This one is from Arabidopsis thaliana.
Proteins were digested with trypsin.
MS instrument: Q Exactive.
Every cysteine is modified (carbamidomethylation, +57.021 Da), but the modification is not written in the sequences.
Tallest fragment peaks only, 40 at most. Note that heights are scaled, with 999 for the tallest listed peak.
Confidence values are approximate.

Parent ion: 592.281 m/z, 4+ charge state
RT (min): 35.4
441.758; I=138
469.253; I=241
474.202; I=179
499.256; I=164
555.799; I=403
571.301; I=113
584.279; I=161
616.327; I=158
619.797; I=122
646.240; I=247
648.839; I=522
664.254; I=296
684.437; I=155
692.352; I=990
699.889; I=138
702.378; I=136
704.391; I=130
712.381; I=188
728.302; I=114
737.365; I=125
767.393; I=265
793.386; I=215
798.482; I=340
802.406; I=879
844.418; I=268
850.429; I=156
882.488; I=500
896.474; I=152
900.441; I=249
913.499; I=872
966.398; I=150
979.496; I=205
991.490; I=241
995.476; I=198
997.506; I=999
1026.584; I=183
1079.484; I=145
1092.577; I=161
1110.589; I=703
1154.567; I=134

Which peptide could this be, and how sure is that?
EQFSDGVGYSWIDGLKDHANK (very high)

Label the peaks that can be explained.
y4 at 469.253, b4-H2O at 474.202, y9++ at 499.256, y10++ at 555.799, y5 at 584.279, b6-H2O at 646.240, y11++ at 648.839, b6 at 664.254, y12++ at 692.352, y6 at 712.381, y14-H2O++ at 793.386, y14++ at 802.406, y8 at 882.488, b9-NH3 at 966.398, y9-H2O at 979.496, y9 at 997.506, y10-H2O at 1092.577, y10 at 1110.589

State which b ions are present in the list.
b6.

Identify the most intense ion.
The peak at m/z 997.506 is y9: the last 9 residues (DGLKDHANK), charge 1+.